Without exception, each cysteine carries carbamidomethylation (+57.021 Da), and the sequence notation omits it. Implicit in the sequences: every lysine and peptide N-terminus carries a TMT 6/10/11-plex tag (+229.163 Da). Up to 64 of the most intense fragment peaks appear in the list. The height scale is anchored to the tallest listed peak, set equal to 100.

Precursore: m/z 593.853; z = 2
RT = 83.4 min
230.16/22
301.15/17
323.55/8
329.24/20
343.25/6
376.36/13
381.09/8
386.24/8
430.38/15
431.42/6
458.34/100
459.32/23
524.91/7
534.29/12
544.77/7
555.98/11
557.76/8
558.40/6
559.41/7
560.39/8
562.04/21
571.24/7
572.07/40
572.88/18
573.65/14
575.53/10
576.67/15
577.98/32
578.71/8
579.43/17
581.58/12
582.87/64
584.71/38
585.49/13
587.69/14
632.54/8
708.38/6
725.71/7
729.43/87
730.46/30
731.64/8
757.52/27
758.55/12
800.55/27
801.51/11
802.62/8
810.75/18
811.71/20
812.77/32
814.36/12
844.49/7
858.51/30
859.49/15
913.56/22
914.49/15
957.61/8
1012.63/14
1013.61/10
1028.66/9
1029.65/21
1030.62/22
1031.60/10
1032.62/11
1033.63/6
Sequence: VTPSDAIVR
Conf.: almost certain
Close rivals: none found
Modifications: only the fixed ones
Intensity explained: 43%
Cleavages seen: 6 of 8
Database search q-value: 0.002
Protein's organism: Homo sapiens
Neutral mass: 1185.691 Da
Labelled peaks: 329.24 b1, 430.38 b2, 458.34 y4, 459.32 y4 iso1, 584.71 prec-H2O++, 729.43 b5, 730.46 b5 iso1, 757.52 y7, 758.55 y7 iso1, 800.55 b6, 801.51 b6 iso1, 858.51 y8, 859.49 y8 iso1, 913.56 b7, 914.49 b7 iso1, 1012.63 b8, 1013.61 b8 iso1

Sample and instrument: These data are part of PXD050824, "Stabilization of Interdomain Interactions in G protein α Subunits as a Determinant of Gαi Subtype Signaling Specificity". This sample is of Homo sapiens origin. Proteolytic enzyme: trypsin. Which instrument and fragmentation? Orbitrap Fusion and CID. Fragment m/z values are accurate only to about 0.5.